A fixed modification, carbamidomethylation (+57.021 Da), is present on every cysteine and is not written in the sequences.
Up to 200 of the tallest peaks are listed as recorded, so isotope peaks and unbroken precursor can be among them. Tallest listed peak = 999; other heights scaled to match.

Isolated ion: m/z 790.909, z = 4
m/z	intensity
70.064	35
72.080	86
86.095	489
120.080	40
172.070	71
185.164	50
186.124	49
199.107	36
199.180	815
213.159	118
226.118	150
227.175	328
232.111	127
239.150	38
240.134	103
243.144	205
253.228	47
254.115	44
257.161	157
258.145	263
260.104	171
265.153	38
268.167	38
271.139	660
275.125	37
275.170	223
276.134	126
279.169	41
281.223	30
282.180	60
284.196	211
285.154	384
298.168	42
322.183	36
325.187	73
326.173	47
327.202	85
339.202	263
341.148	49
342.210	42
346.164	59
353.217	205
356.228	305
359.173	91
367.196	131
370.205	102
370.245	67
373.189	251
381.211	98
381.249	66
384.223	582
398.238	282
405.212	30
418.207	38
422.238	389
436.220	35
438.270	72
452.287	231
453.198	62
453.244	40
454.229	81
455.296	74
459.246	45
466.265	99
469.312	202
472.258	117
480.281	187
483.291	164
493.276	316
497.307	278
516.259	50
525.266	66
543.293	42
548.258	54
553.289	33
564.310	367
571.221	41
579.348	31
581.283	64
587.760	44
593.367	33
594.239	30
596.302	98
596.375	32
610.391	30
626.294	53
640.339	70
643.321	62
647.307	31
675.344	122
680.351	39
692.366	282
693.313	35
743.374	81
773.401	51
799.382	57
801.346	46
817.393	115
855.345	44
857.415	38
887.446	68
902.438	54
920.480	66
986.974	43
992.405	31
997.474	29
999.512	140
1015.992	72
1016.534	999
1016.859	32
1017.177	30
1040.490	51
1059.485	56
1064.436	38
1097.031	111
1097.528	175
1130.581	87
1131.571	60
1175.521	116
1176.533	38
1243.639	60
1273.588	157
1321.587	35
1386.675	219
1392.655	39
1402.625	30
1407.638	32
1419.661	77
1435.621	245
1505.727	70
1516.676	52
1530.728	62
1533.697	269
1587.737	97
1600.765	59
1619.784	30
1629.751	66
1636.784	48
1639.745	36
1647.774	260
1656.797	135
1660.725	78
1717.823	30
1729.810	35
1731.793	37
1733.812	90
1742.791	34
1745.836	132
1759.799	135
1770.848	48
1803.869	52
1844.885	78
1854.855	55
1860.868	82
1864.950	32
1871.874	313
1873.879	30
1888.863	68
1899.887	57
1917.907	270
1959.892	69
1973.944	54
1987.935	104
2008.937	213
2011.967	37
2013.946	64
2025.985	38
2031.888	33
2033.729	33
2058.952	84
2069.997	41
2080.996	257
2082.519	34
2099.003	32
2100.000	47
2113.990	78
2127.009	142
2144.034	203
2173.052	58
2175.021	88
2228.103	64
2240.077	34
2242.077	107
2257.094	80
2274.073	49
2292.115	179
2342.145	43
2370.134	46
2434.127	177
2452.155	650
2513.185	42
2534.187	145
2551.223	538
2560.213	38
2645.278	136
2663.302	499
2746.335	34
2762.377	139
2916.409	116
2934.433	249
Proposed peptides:
1) LLGNVLVCVLAHHFGHDFN[Deamidated]PQVQAAFQK 40%
2) LLGNVLVCVLAHHFGHDFNPQ[Deamidated]VQAAFQK 15%
The fragments leave the site open.
Peak labels (first sequence):
immonium P	70.06
immonium V	72.08
immonium L/I	86.10
immonium F	120.08
int. GN	172.07
int. VL-CO	185.16
a2	199.18
int. VL	213.16
int. PQ	226.12
b2	227.18
int. VC-CO	232.11
y2-H2O	257.16
y2-NH3	258.15
int. VC	260.10
int. GNV	271.14
int. HH	275.13
y2	275.17
int. FQ	276.13
b3	284.20
int. LGN	285.15
int. PQV	325.19
int. NVL	327.20
int. VCV	359.17
int. VQAA	370.21
a4	370.25
int. LVC	373.19
b4-NH3	381.21
int. LGNV	384.22
b4	398.24
y3-NH3	405.21
int. QAAF	418.21
y3	422.24
int. PQVQ	453.24
int. LAHH	459.25
a5	469.31
int. VLVC	472.26
b5-NH3	480.28
y4	493.28
b5	497.31
y5	564.31
b6-NH3	593.37
b6	610.39
y6-NH3	675.34
y6	692.37
y18 2+	1040.49
y19 2+	1097.03
y19 2+ isotope	1097.53
y13	1530.73
y14	1587.74
y16-NH3	1854.86
b17-H2O	1864.95
y16	1871.87
y17	2008.94
y20	2292.12
y21-H2O	2434.13
y21	2452.16
y22-NH3	2534.19
y22	2551.22
y24-NH3	2746.34
y26-H2O	2916.41
y26	2934.43

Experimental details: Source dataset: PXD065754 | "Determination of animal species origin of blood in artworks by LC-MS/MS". The digesting enzyme was trypsin. Acquisition instrument: timsTOF HT.